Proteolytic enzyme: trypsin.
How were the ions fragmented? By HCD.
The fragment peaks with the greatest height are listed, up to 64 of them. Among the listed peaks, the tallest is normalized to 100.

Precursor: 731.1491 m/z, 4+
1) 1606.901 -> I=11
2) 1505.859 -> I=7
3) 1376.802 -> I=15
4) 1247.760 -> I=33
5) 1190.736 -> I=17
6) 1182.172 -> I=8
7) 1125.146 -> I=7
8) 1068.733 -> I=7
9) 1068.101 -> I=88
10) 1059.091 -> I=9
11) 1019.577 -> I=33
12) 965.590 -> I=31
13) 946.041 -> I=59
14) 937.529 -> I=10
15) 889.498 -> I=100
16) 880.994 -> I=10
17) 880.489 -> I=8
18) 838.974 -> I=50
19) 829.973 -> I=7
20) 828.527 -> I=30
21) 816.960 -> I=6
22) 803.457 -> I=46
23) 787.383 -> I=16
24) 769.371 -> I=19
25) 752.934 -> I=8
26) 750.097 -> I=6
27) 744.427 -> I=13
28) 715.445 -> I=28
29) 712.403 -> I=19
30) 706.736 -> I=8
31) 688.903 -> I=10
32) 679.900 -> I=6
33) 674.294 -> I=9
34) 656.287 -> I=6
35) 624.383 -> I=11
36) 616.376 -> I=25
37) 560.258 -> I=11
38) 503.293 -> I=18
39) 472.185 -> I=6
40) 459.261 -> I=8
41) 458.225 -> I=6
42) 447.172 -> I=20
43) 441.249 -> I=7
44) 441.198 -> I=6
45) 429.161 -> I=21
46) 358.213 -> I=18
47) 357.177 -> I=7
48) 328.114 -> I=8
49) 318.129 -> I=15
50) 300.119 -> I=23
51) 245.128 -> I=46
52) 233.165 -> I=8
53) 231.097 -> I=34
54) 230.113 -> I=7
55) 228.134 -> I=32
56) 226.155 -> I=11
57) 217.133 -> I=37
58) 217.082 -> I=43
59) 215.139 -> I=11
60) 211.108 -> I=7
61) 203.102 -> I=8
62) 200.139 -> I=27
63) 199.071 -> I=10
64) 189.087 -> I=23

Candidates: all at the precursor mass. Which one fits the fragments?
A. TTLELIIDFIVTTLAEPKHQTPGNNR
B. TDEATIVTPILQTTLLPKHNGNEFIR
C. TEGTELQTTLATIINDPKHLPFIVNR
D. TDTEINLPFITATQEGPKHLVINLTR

Candidate D: TDTEINLPFITATQEGPKHLVINLTR. Count the b and y ions that match: 1 for A, 1 for B, 1 for C and 25 for D.

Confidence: confident
Annotation: 189.09 = a2, 199.07 = b2-H2O, 200.14 = internal-IN-CO, 203.10 = internal-TE-CO, 215.14 = internal-IT, 217.08 = b2, 217.13 = internal-PF-CO, 226.16 = internal-PK, 228.13 = internal-IN, 230.11 = internal-TQ, 231.10 = internal-TE, 245.13 = internal-PF, 300.12 = b3-H2O, 318.13 = b3, 357.18 = internal-EIN, 358.21 = internal-LPF, 429.16 = b4-H2O, 447.17 = b4, 458.23 = internal-TEIN, 459.26 = internal-PFIT, 503.29 = y4, 560.26 = b5, 616.38 = y5, 624.38 = y11++, 656.29 = b6-H2O, 674.29 = b6, 679.90 = y12-H2O++, 688.90 = y12++, 712.40 = y19+++, 715.45 = y6, 750.10 = y20+++, 752.93 = y13++, 769.37 = b7-H2O, 787.38 = b7, 803.46 = y14++, 828.53 = y7, 829.97 = y15-H2O++, 838.97 = y15++, 880.49 = y16-H2O++, 880.99 = y16-H2O++ isotope, 889.50 = y16++, 937.53 = y17-NH3++, 946.04 = y17++, 965.59 = y8, 1019.58 = y18++, 1059.09 = y19-H2O++, 1068.10 = y19++, 1190.74 = y10, 1247.76 = y11, 1376.80 = y12